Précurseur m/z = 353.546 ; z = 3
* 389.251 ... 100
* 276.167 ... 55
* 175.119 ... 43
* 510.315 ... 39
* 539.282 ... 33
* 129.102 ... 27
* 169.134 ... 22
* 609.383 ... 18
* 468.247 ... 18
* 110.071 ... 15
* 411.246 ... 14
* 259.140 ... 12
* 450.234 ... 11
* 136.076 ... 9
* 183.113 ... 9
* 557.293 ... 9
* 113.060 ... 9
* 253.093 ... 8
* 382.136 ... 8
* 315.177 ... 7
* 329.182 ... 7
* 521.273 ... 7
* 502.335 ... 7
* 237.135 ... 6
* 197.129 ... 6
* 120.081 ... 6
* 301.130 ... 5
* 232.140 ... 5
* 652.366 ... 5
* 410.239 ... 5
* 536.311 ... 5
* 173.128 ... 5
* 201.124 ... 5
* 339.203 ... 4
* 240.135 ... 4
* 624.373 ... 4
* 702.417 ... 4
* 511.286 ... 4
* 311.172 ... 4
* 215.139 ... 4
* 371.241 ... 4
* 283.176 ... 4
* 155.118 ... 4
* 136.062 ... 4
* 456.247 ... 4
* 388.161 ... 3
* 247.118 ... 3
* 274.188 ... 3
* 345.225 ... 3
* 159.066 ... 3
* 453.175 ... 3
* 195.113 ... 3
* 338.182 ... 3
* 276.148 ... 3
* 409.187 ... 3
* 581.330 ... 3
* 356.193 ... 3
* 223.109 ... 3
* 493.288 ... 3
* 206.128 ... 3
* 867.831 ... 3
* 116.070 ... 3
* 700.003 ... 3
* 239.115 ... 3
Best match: EVKEAIITR
Reliability: firm, 99%
Other contenders: none close
Molecular formula: C46H83N13O15
Cleavages seen: 5 of 8
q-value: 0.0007
Source protein: Proto-oncogene c-Rel (REL, Q04864)
Protein positions: 114-122
Explained peaks: 389.25 (y_3), 276.17 (y_2), 175.12 (y_1), 539.28 (b_5-H2O), 468.25 (b_4-H2O), 259.14 (y_2-NH3), 557.29 (b_5), 329.18 (int KEA), 502.34 (y_4), 197.13 (int IT-H2O), 652.37 (b_6-H2O), 201.12 (a_2), 339.20 (b_3-H2O), 702.42 (y_6), 311.17 (int KEA-H2O), 215.14 (int IT), 371.24 (y_3-H2O)

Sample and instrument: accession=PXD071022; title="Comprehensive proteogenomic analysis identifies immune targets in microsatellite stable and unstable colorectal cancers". The sample originates from Homo sapiens. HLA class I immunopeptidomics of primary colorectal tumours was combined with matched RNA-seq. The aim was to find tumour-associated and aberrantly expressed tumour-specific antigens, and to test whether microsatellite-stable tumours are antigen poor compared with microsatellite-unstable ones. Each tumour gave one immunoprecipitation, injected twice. Conditions of this sample: material: primary tumor tissue (colon); clinical group: colorectal adenocarcinoma; extract: HLA class I peptides (W6/32 immunoprecipitation). Enzyme: none (no digestion step). Run on Orbitrap Ascend.